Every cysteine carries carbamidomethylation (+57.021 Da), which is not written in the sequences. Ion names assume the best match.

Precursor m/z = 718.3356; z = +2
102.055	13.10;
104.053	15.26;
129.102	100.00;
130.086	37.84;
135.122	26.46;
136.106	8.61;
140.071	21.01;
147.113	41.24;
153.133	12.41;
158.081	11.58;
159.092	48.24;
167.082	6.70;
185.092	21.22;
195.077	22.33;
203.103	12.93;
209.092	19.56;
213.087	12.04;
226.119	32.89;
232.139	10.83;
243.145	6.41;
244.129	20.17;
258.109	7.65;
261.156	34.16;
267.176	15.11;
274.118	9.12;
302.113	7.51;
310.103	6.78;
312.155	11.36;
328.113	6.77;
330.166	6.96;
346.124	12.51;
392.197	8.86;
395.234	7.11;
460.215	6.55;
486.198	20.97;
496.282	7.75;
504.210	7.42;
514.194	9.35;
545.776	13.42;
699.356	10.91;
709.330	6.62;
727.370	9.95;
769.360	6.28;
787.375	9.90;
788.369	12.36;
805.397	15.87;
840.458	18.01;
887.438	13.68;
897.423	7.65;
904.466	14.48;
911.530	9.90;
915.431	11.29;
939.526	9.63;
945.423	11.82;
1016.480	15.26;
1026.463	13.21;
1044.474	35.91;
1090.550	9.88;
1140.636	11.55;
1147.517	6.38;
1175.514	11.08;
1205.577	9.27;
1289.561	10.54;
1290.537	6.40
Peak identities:
147.11  y1 +K
261.16  y2 +N
392.20  y3 +M
805.40  y6 +RQE
904.47  y7 +V
1090.55  y8 +W
545.78  y8^2+
1205.58  y9 +D
346.12  b3 +ETD
787.38  b6 +WVR
915.43  b7 +Q
1044.47  b8 +E
1175.51  b9 +M
1289.56  b10 +N
129.10  y1-18
130.09  y1-17
243.15  y2-18
244.13  y2-17
504.21  y4-17
788.37  y6-17
887.44  y7-17
213.09  b2-18
328.11  b3-18
514.19  b4-18
769.36  b6-18
897.42  b7-18
1026.46  b8-18
102.06  a1
203.10  a2
1016.48  a8
1147.52  a9
709.33  parent-18^2+
258.11  int(QE)
274.12  int(DW-28)
302.11  int(DW)
104.05  Imm-M
159.09  Imm-W
Peptide: ETDWVRQEMNK - 0.99
Precursor error: +0.3 ppm | Bond coverage: 9 of 10 | Source protein: Apolipoprotein A-I (Apoa1, Q00623) | Location: 101-111 | Measured neutral mass: 1434.657 Da

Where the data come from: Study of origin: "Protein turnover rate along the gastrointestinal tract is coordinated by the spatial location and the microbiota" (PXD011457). The sample is from Mus musculus. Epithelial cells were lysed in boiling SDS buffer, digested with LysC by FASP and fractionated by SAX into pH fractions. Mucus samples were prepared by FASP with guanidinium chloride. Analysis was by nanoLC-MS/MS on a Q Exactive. Recorded for this sample: treatment: germ-free. The spectra were recorded with HCD fragmentation.